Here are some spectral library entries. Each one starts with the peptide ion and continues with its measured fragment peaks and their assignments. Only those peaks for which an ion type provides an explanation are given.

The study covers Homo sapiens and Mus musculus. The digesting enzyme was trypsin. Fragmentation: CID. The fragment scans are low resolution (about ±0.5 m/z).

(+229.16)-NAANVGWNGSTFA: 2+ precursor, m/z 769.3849
486.17	112	b3
596.18	257	y6
699.30	304	b5
756.38	261	b6
757.41	122	b6 13C
760.55	999	precursor-H2O 2+
839.34	370	y8
840.45	85	y8 13C
938.36	125	y9
939.49	82	y9 13C
942.36	300	b7
1056.33	126	b8
1200.41	87	b10
How sure: near certain